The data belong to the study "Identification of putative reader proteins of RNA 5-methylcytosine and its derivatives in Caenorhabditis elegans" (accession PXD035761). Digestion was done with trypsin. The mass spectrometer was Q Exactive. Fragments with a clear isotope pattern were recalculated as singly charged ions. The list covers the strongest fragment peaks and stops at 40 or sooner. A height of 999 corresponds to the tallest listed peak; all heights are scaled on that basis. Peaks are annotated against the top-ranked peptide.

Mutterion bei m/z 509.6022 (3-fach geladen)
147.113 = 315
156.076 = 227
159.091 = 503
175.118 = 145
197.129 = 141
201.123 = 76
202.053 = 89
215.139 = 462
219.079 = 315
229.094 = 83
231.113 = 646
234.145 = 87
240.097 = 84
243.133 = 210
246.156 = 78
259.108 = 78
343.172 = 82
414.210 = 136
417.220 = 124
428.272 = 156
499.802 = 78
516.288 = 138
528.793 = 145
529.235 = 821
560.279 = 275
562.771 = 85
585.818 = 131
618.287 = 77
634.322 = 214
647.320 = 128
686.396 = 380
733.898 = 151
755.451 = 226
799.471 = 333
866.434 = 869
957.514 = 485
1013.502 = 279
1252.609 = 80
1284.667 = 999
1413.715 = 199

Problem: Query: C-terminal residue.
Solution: Residue: arginine (R).

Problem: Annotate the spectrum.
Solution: 175.118 (y1 +R); 428.272 (y3 +RP); 755.451 (y6 +VLN[Deamidated]); 957.514 (y8 +SD); 528.793 (y9++ +V); 585.818 (y10++ +N); 1284.667 (y11 +N); 1413.715 (y12 +E); 243.133 (b2 +LE); 634.322 (y11-NH3++); 215.139 (a2)

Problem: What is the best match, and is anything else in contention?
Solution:
1. LENNVSDVLN[Deamidated]RPR: 0.98

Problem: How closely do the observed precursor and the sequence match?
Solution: The m/z should be 509.6022 in theory, so the error is -0.1 ppm.

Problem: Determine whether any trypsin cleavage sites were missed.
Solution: No missed sites.